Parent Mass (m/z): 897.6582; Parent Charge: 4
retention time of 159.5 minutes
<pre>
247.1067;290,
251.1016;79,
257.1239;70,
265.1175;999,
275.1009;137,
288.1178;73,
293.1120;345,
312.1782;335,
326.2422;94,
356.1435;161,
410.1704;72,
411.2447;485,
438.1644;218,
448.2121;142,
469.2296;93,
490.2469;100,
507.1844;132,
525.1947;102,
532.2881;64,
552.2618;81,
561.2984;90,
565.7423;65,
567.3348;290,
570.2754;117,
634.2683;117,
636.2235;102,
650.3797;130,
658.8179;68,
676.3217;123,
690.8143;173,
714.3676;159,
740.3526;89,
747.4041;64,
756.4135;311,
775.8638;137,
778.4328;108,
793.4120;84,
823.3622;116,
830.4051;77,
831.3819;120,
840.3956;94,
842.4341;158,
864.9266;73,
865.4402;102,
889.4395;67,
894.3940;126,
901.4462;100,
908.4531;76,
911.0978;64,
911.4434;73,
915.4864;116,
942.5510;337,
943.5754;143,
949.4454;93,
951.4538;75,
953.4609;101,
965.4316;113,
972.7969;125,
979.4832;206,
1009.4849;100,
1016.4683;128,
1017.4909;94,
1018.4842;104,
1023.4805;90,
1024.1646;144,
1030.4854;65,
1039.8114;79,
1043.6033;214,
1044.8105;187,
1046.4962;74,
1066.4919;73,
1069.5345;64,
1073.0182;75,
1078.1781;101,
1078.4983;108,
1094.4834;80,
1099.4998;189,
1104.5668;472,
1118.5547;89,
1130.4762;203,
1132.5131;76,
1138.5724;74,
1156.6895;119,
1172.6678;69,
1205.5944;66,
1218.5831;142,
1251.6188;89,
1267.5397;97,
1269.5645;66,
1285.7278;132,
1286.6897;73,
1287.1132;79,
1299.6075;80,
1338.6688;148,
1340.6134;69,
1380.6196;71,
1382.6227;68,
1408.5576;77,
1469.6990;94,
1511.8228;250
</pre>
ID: EYYSEADASHC[+57.0215]IQQILEAVLHC[+47.9847]HQM[+15.9949]GVVHR
Match probability: 90%
Observed mass: 3586.604 Da; Stretches of unproven order: E1-Y2, S4-E5, A6-Q13, G26-V27, H29-R30
Peak identities:
265.1175	a2
275.1009	b2-H2O
288.1178	int. SEA
293.1120	b2
312.1782	y2
411.2447	y3
438.1644	b3-H2O
490.2469	y8²⁺
525.1947	b4-H2O
565.7423	y9²⁺
567.3348	y5
634.2683	y10²⁺
658.8179	y11-CH4SO²⁺
690.8143	y11²⁺
714.3676	y6
740.3526	y12²⁺
775.8638	y13²⁺
778.4328	y7-CH4SO
831.3819	y14-H2O²⁺
840.3956	y14²⁺
842.4341	y7
915.4864	y8-CH4SO
953.4609	y16²⁺
972.7969	y25³⁺
979.4832	y8
1017.4909	y17²⁺
1044.8105	y27³⁺
1073.0182	y18-NH3²⁺
1130.4762	y9
1267.5397	y10
1380.6196	y11
1408.5576	b12-H2O

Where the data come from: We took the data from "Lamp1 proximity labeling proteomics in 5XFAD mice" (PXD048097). The biological source of the sample is Mus musculus. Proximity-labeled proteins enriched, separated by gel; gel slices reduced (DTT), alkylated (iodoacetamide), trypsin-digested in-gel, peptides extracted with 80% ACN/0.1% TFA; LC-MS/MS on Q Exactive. Recorded for this sample: treatment: proximity labeling with Lamp1 bait. Digestion: trypsin. Spectra from Q Exactive, fragmentation method HCD.